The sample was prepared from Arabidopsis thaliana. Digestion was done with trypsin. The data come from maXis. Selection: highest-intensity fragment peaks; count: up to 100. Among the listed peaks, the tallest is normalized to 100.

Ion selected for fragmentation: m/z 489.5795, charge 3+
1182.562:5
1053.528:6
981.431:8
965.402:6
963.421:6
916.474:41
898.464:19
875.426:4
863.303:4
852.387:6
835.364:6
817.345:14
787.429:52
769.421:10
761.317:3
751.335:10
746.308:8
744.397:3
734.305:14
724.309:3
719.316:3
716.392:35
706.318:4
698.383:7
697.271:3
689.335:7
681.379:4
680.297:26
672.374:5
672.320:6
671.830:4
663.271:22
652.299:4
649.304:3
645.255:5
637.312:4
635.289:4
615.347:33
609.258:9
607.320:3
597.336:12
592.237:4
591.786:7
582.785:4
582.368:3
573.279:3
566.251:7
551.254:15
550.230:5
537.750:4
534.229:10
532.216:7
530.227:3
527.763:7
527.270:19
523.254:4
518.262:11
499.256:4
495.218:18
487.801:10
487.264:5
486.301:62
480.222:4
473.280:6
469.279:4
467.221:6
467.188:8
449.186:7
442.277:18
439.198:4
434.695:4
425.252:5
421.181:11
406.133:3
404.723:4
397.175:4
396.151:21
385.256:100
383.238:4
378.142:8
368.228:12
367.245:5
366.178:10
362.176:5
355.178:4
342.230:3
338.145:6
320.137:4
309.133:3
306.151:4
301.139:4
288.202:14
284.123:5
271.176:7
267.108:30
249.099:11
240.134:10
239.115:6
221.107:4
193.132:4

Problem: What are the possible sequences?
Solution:
#1 ANVEHEATETPLR 99%

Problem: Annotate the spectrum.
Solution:
- y3, 385.256
- y4, 486.301
- y7, 787.429
- y8, 916.474
- y6, 716.392
- y5, 615.347
- internal EH, 267.108
- b6, 680.297
- b6-NH3, 663.271
- internal EHE, 396.151
- y8-H2O, 898.464
- y9++, 527.270
- internal VEHE, 495.218
- b5, 551.254
- b7-NH3, 734.305
- y2, 288.202
- y3-NH3, 368.228
- y5-H2O, 597.336
- y9-H2O++, 518.262
- internal EH-H2O, 249.099
- b7, 751.335
- b5-NH3, 534.229
- y7-H2O, 769.421
- internal VEH, 366.178
- internal EHE-H2O, 378.142
- b9, 981.431
- internal EHEA, 467.188
- y12-H2O++, 689.335
- y10++, 591.786
- y6-H2O, 698.383
- y2-NH3, 271.176
- b8-NH3, 835.364
- internal HEA, 338.145
- b8, 852.387
- b9-H2O, 963.421
- y9, 1053.528
- internal EH-CO, 239.115
- y3-H2O, 367.245
- y10, 1182.562
- internal HEA-H2O, 320.137
- y3++, 193.132
- a6, 652.299
- b4-NH3, 397.175
- internal NVEH, 480.222
- y10-H2O++, 582.785
- y4-NH3, 469.279

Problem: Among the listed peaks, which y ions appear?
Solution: y2, y3, y4, y5, y6, y7, y8, y9 and y10.